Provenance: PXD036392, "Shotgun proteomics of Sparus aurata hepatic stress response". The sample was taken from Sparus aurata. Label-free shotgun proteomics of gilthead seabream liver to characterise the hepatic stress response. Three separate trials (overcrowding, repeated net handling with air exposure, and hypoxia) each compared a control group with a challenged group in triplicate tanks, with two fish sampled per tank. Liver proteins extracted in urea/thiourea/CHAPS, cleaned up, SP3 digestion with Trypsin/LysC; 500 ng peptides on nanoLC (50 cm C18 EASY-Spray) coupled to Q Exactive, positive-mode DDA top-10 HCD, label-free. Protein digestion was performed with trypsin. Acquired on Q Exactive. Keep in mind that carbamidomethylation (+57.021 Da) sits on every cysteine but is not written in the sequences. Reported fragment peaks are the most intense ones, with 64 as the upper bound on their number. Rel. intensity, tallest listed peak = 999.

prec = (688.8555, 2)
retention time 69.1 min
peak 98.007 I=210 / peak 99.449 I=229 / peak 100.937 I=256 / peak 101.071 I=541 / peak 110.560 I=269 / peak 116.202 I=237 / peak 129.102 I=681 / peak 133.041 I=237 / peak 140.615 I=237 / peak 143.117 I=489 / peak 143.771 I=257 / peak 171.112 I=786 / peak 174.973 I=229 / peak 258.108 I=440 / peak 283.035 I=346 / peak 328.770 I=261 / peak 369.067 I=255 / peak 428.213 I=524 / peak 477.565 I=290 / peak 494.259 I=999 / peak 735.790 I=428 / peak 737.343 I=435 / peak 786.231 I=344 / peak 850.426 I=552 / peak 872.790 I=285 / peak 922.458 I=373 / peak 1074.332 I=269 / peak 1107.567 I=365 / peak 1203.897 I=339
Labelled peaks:
imm Q	101.071
y1-H2O	129.102
a2	143.117
b2	171.112
b4	428.213
y4	494.259
y6	737.343
y7	850.426
Proposed sequence: GIQEVLNEPSYK 0.90
Mods: none
Molecular formula: C61H97N15O21
Calculated mass: 1375.6983 Da
Precursor error: -1.4 ppm
Source protein: Uncharacterized protein (A0A671VJU6)
Residues: 441-452
Organism: Sparus aurata
Measured neutral mass: 1375.696 Da